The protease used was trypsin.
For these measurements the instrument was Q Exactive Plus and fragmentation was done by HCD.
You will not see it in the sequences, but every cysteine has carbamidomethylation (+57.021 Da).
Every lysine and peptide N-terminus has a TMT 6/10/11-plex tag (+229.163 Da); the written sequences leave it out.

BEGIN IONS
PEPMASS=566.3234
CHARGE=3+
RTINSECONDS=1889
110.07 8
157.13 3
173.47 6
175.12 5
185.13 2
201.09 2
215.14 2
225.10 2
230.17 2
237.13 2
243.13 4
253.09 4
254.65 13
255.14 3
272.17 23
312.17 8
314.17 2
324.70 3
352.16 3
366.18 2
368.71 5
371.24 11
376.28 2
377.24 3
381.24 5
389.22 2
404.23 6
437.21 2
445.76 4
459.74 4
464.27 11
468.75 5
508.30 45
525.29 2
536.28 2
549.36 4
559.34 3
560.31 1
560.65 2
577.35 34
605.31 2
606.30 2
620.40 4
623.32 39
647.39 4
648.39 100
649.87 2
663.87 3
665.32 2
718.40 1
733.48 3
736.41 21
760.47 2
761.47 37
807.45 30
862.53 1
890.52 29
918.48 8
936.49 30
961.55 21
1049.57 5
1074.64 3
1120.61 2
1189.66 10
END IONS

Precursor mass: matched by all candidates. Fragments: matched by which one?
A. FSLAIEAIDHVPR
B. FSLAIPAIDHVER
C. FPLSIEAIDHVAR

A, namely FSLAIEAIDHVPR.

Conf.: 0.99
Ions assigned: 175.12 y1, 272.17 y2, 371.24 y3, 508.30 y4, 254.65 y4++, 623.32 y5, 312.17 y5++, 736.41 y6, 368.71 y6++, 807.45 y7, 404.23 y7++, 936.49 y8, 468.75 y8++, 1049.57 y9, 525.29 y9++, 1120.61 y10, 377.24 b1, 464.27 b2, 577.35 b3, 648.39 b4, 761.47 b5, 890.52 b6, 961.55 b7, 1074.64 b8, 1189.66 b9, 663.87 b10++, 255.14 y2-NH3, 605.31 y5-H2O, 606.30 y5-NH3, 718.40 y6-H2O, 918.48 y8-H2O, 459.74 y8-H2O++, 559.34 b3-H2O, 549.36 a3, 620.40 a4, 733.48 a5, 862.53 a6, 560.31 precursor-H2O+++, 157.13 int(LA-CO), 185.13 int(LA), 201.09 int(EA), 215.14 int(IE-CO), 225.10 int(DH-CO), 237.13 int(HV), 243.13 int(IE), 253.09 int(DH), 314.17 int(AIE), 352.16 int(DHV), 366.18 int(IDH), 437.21 int(AIDH), 110.07 imm H, 230.17 intact tag, 560.65 precursor-H2O+++ iso1